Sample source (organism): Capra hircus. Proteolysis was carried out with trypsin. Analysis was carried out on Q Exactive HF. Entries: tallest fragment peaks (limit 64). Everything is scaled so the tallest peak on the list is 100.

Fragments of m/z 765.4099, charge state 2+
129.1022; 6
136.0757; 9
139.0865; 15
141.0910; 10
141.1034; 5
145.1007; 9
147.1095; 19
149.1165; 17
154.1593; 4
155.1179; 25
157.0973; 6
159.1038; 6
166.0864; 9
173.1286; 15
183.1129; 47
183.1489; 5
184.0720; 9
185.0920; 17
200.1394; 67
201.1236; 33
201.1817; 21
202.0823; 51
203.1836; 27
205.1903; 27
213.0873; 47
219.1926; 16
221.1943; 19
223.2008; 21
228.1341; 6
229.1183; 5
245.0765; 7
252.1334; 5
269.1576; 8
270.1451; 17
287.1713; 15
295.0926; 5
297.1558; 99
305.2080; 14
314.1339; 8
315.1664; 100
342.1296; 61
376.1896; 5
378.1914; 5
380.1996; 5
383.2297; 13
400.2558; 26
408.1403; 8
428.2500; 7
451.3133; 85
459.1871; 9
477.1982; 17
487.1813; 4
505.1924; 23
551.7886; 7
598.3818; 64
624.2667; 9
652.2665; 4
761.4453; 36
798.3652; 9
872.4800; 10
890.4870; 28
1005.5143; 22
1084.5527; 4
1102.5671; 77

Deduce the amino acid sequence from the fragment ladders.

With a charge of 2+, the precursor at m/z 765.4099 amounts to 1528.805 Da as a neutral molecule.

In the y series, reading runs from the C-terminus and begins at water plus a proton (19.018):
y1 451.3133: +432.2955 = K(+304.21)
y2 598.3818: +147.0685 = F
y3 761.4453: +163.0635 = Y
y4 890.4870: +129.0417 = E
y5 1005.5143: +115.0273 = D
y6 1102.5671: +97.0528 = P
The gap from the last y ion to the whole peptide (MH+) is 427.25, which corresponds to a stretch that the mass alone does not identify

Here is the b series, read from the N-terminus and starting from a proton (1.007):
b2 201.1236: +200.1163 = maybe L/I + S, or T + V; order not shown
b3 315.1664: +114.0428 = N
b4 428.2500: +113.0836 = L/I

Result: <200.1163>NLPDEYFK(itraq8), incomplete where a mass is shown. Any L could be I.

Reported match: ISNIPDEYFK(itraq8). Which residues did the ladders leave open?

200.1163: IS, 200.116 by calculation
The peptide's calculated mass is 1528.808 Da.

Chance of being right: 0.99
Interpreted peaks: imm(Y) 136.0757, a2 173.1286, b2-18 183.1129, internal SN-18 184.0720, internal PD-28 185.0920, internal NI-28 200.1394, b2 201.1236, internal SN 202.0823, internal PD 213.0873, internal NI 228.1341, internal DE 245.0765, a3 287.1713, b3-18 297.1558, b3 315.1664, internal PDE 342.1296, a4 400.2558, internal DEY 408.1403, b4 428.2500, y1 451.3133, internal PDEY 505.1924, y6(2+) 551.7886, y2 598.3818, y3 761.4453, y4-18 872.4800, y4 890.4870, y5 1005.5143, y6-18 1084.5527, y6 1102.5671